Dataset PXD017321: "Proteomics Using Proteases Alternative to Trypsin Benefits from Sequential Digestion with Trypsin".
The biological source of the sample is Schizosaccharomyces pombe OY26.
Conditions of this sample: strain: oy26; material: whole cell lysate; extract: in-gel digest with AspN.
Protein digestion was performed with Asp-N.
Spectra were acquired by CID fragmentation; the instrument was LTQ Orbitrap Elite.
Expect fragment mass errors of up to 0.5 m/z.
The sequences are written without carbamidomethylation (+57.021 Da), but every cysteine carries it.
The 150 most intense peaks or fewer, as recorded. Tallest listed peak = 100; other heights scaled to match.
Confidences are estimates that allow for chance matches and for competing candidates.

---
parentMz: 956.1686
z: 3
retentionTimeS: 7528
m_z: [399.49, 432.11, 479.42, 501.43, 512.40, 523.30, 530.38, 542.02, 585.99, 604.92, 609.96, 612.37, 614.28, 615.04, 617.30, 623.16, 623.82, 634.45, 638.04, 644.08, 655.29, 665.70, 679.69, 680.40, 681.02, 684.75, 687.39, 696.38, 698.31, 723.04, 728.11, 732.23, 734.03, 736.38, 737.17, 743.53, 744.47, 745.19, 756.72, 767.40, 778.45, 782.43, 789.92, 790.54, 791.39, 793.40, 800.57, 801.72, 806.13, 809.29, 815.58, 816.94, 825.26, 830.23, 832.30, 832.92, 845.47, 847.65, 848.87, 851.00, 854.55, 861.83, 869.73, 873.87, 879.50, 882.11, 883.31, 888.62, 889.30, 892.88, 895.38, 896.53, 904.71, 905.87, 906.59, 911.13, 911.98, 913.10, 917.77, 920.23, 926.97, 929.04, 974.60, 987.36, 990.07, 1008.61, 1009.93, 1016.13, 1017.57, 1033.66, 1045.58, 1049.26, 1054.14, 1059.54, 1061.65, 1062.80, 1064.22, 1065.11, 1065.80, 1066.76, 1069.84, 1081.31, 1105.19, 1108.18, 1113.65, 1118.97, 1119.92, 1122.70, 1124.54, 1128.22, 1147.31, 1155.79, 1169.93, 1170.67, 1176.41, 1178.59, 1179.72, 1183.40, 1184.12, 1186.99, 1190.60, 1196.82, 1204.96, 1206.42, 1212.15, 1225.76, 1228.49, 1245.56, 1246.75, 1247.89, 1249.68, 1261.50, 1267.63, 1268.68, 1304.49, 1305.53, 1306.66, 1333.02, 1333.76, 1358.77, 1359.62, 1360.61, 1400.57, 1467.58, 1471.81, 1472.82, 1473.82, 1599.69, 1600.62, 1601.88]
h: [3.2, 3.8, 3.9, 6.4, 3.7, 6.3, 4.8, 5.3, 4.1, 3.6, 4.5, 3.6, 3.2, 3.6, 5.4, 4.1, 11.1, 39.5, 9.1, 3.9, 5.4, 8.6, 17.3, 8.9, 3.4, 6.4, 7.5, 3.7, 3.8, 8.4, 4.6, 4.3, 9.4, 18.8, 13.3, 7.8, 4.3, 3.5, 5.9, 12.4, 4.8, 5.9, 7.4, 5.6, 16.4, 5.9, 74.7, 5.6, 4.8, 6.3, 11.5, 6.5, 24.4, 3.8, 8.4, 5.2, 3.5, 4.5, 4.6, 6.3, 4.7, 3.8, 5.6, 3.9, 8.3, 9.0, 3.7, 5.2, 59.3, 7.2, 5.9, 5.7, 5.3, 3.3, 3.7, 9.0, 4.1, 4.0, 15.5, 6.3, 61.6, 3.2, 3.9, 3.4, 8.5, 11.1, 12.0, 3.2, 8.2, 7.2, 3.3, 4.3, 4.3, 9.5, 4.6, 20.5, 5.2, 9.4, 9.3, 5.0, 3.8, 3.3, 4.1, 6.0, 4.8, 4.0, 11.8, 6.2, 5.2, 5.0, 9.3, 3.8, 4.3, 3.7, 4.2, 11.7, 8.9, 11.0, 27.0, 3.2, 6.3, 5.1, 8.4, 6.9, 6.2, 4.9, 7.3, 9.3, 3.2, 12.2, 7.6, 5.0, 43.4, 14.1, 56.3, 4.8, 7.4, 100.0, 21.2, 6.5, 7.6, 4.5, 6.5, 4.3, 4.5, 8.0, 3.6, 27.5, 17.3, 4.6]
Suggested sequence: DM[Oxidation]SEPDRIVGELLQPGGIEALEKIGIA (prob. 90%)
Modifications: oxidation on M2
Chemical formula: C124H208N32O43S
Theoretical neutral mass: 2865.4794 Da
Precursor mass error: +1.6 ppm
Explained intensity: 40%
Bonds covered: 13 of 26
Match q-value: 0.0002
Order not shown by the fragments: D1-V9, G10-E11, G17-A20, L21-E22
What each peak is: 501.43 y5 | 634.45 y13++ | 679.69 b12++ | 736.38 b13++ | 743.53 y7 | 744.47 y7 isotope | 800.57 b14++ | 832.30 b23+++ | 926.97 b26+++ | 1059.54 b9 | 1062.80 b20++ | 1113.65 y11 | 1170.67 y12 | 1183.40 b22++ | 1245.56 b11 | 1246.75 b11 isotope | 1247.89 b23++ | 1267.63 y13 | 1268.68 y13 isotope | 1304.49 b24++ | 1333.02 b25++ | 1358.77 b12 | 1471.81 b13 | 1599.69 b14 | 1600.62 b14 isotope